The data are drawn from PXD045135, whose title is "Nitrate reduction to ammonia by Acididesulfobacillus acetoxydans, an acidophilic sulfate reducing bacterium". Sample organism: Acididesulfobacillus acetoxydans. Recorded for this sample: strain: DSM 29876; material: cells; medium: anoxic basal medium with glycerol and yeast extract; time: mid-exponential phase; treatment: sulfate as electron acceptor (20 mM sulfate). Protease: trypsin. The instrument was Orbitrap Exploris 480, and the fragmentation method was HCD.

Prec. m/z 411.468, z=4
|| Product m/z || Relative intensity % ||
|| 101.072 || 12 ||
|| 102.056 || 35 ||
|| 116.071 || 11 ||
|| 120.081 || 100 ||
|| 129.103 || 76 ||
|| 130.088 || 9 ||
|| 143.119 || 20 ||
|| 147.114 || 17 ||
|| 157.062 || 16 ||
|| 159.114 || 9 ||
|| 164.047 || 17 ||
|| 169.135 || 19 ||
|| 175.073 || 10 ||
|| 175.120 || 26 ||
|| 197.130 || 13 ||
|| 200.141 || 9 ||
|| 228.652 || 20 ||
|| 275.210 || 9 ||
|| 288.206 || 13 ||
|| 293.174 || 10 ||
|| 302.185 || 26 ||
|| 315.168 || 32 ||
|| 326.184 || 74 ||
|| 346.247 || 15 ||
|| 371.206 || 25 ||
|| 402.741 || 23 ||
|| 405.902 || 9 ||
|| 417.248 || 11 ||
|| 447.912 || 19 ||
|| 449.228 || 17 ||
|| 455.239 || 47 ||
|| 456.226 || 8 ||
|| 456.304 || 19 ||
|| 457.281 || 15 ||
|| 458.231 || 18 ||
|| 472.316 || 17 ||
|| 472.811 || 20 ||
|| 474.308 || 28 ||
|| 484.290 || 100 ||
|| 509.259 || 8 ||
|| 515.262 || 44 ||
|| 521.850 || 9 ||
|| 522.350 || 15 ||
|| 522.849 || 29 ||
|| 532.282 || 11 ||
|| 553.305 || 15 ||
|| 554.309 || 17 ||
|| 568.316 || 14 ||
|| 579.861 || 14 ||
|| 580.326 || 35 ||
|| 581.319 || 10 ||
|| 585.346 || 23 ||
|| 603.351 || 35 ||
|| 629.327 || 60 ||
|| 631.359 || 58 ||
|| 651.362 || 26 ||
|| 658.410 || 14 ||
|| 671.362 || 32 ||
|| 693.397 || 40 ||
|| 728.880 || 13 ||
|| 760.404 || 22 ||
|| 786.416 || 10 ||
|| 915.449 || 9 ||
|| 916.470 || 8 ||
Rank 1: VSDGLREKEPDEIR, confident, 99%
Mods: none
Chemical formula: C68H115N21O26
Bond coverage: 8 of 13
Protein's organism: Acididesulfobacillus acetoxydans
Order taken from the database: G4-E9
Fragment ions:
- 175.120: y1
- 288.206: y2
- 417.248: y3
- 532.282: y4
- 629.327: y5
- 315.168: y5^2+
- 671.362: y11^2+
- 447.912: y11^3+
- 728.880: y12^2+
- 515.262: y13^3+
- 159.114: a2
- 102.056: imm E
Probable second peptide in the scan: VRDLFEQAKK [z=3] - y1 147.114, y2 275.210, y3 346.247, b3 371.206, y4 474.308, b4 484.290, y5 603.351, b5 631.359, b6 760.404